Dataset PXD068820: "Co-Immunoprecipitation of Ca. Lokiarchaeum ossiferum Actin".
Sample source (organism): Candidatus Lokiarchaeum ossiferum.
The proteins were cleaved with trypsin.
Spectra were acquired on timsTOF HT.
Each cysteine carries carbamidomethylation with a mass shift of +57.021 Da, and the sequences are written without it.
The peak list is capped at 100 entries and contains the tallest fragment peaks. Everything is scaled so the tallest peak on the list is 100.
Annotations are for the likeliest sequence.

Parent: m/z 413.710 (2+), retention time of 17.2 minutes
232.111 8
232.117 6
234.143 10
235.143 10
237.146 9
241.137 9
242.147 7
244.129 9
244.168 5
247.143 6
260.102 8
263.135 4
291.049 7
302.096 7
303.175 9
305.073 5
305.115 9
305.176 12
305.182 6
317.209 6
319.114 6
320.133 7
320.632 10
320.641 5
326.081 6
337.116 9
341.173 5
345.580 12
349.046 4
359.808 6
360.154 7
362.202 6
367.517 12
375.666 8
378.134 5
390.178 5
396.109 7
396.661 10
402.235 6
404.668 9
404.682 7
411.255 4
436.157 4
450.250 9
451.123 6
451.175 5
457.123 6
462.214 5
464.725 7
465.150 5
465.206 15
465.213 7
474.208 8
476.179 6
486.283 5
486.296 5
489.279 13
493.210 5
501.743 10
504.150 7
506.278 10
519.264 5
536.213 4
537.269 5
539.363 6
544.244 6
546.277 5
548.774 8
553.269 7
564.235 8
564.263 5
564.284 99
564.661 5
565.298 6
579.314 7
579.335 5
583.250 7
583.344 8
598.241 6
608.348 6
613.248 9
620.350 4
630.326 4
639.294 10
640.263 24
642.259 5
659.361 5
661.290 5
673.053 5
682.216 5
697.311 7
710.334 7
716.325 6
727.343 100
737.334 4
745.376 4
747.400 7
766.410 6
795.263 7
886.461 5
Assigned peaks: y(2)+ +SK 234.14; y(3)+ +A 305.18; y(4)+ +C 465.21; y(5)+ +V 564.28; y(6)+ +Y 727.34; b(2)+ +VY 263.14; b(3)+ +V 362.20; y(5)-H2O+ 546.28; a(2)+ 235.14
Best candidate: VYVCASK [very likely, 95%]
Modifications: only the fixed ones
Elemental formula: C36H59N9O11S
Calculated monoisotopic mass: 825.4055 Da
Explained intensity: 28%
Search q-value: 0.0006
Organism: Candidatus Lokiarchaeum
Observed mass: 825.405 Da